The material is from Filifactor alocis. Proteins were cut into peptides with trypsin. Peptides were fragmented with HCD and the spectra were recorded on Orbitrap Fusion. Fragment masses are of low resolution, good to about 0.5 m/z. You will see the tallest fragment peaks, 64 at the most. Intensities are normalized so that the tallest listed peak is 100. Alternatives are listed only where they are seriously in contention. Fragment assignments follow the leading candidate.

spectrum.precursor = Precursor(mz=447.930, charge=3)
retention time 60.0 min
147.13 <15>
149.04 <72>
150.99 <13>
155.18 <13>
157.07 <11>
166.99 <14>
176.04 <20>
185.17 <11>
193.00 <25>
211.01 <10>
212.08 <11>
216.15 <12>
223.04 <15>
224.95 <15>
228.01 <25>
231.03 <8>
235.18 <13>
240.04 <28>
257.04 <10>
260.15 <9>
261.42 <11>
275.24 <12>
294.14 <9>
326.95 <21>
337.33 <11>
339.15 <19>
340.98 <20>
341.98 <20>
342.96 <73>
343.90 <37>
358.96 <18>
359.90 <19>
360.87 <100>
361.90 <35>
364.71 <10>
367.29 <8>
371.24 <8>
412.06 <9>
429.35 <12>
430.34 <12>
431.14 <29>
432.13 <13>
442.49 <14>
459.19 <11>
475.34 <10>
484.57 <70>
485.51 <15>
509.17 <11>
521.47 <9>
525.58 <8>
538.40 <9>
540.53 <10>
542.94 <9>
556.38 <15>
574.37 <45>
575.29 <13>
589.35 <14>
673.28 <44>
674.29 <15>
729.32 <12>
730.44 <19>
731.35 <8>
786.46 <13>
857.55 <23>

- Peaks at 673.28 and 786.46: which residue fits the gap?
  It works out to 113.18, which fits leucine or isoleucine (L/I) (residue mass 113.08).

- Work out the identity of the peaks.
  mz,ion
147.13,y1 +K
275.24,y2 +K
574.37,y5 +DAL
673.28,y6 +V
337.33,y6^2
786.46,y7 +L
857.55,y8 +A
429.35,y8^2
542.94,y10^2 +VQ
371.24,y3-NH3
339.15,b3-H2O
556.38,b5 or y5-H2O
575.29,y5 iso1
674.29,y6 iso1

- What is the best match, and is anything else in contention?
  EQVQALVDALKK (high)